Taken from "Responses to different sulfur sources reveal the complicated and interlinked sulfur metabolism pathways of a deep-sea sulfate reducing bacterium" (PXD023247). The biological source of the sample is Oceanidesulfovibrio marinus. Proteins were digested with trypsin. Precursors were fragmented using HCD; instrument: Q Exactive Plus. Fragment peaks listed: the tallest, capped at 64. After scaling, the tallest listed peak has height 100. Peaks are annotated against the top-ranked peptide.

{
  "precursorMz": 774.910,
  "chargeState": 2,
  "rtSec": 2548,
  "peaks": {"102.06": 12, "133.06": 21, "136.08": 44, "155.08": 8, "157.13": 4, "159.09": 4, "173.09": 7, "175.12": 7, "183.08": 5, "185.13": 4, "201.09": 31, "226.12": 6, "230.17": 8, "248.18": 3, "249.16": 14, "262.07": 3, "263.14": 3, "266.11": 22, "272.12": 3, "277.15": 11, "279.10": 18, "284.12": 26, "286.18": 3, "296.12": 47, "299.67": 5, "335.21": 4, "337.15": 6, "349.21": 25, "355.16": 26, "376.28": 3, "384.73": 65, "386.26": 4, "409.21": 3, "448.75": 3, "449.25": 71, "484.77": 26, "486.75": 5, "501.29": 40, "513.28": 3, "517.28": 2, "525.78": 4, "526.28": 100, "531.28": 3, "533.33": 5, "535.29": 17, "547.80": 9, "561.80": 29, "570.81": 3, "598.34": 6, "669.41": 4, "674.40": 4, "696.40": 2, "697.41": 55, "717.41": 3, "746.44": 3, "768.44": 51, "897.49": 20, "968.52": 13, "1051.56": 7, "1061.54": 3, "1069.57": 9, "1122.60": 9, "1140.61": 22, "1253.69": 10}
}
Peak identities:
102.06: imm E
133.06: y1
136.08: imm Y
230.17: tag ion
272.12: internal-AEA
279.10: y2-NH3
286.18: internal-TAI
296.12: y2
386.26: b2
409.21: y3
501.29: b3
598.34: b4
669.41: a5
697.41: b5
768.44: b6
897.49: b7
968.52: b8
1051.56: b9-H2O
1069.57: b9
1122.60: b10-H2O
1140.61: b10
1253.69: b11
Suggested sequence: (tmt)-GVDPVAEATAIYN
Assignment confidence: high, 99%
Share of listed intensity explained: 41%
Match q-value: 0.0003
From protein: OmpA-like domain-containing protein (DQK91_12675, A0A6P1ZG84)
Location: 152-164
Species: Oceanidesulfovibrio marinus
Order taken from the database: G1-V2